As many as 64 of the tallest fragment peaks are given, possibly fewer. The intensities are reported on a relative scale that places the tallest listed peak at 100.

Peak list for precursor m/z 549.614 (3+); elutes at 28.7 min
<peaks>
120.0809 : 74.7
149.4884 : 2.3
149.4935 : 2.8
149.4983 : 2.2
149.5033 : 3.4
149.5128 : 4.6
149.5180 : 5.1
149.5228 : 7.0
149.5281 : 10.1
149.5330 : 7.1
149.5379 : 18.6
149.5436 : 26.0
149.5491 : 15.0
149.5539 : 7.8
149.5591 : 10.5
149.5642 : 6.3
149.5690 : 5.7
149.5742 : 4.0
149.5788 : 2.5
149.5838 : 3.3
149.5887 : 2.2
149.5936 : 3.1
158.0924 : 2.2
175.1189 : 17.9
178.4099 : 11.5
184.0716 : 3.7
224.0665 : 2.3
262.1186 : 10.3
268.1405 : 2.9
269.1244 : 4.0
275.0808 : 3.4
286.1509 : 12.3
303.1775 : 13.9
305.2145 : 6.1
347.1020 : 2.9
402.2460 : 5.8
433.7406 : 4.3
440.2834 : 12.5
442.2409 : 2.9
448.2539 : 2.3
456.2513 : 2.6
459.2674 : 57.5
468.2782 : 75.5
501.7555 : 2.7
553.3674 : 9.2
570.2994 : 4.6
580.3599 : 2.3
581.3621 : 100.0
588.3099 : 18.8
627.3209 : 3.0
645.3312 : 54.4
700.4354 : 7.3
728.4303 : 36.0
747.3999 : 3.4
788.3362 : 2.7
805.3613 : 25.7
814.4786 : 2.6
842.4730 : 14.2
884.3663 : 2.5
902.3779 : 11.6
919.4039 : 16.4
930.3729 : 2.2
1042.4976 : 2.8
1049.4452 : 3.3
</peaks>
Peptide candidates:
1. (tmtpro)-YLFNC(cam)GEGVQR - almost certain
Chemical formula: C66[13C]7H112N18[15N]2O21S
Matched intensity: 76%
Backbone bonds with an ion: 10 of 10
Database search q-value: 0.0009
Protein match: Zinc phosphodiesterase ELAC protein 2 (ELAC2, Q9BQ52)
Species: Homo sapiens
Neutral mass: 1645.820 Da
Order not shown by the fragments: none
Annotated peaks:
<peaks>
120.0809 : 74.7 Imm-F
149.4884 : 2.3 ?
149.4935 : 2.8 ?
149.4983 : 2.2 ?
149.5033 : 3.4 ?
149.5128 : 4.6 ?
149.5180 : 5.1 ?
149.5228 : 7.0 ?
149.5281 : 10.1 ?
149.5330 : 7.1 ?
149.5379 : 18.6 ?
149.5436 : 26.0 ?
149.5491 : 15.0 ?
149.5539 : 7.8 ?
149.5591 : 10.5 ?
149.5642 : 6.3 ?
149.5690 : 5.7 ?
149.5742 : 4.0 ?
149.5788 : 2.5 ?
149.5838 : 3.3 ?
149.5887 : 2.2 ?
149.5936 : 3.1 ?
158.0924 : 2.2 y1-NH3+
175.1189 : 17.9 y1+
178.4099 : 11.5 ?
184.0716 : 3.7 ?
224.0665 : 2.3 ?
262.1186 : 10.3 internal FN
268.1405 : 2.9 ?
269.1244 : 4.0 ?
275.0808 : 3.4 internal NC(cam)
286.1509 : 12.3 y2-NH3+
303.1775 : 13.9 y2+
305.2145 : 6.1 whole tag
347.1020 : 2.9 internal C(cam)GE
402.2460 : 5.8 y3+
433.7406 : 4.3 ?
440.2834 : 12.5 a1+
442.2409 : 2.9 y4-NH3+
448.2539 : 2.3 ?
456.2513 : 2.6 ?
459.2674 : 57.5 y4+
468.2782 : 75.5 b1+
501.7555 : 2.7 ?
553.3674 : 9.2 a2+
570.2994 : 4.6 y5-H2O+
580.3599 : 2.3 ?
581.3621 : 100.0 b2+
588.3099 : 18.8 y5+
627.3209 : 3.0 y6-H2O+
645.3312 : 54.4 y6+
700.4354 : 7.3 a3+
728.4303 : 36.0 b3+
747.3999 : 3.4 ?
788.3362 : 2.7 y7-NH3+
805.3613 : 25.7 y7+
814.4786 : 2.6 a4+
842.4730 : 14.2 b4+
884.3663 : 2.5 ?
902.3779 : 11.6 y8-NH3+
919.4039 : 16.4 y8+
930.3729 : 2.2 ?
1042.4976 : 2.8 b6-NH3+
1049.4452 : 3.3 y9-NH3+
</peaks>

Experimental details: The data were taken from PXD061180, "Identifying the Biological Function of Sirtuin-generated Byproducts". Species: Homo sapiens. Sample details: strain: HCT116; material: cell lysate; extract: soluble fraction after 48-58 °C heat gradient; multiplexed treatments: water control, O-acetyl-ADP-ribose, ADP-ribose, nicotinamide, NAD, AMP (1 mM each). Enzymatic digestion was performed using trypsin. Mass spectrometer Orbitrap Fusion Lumos, fragmentation HCD.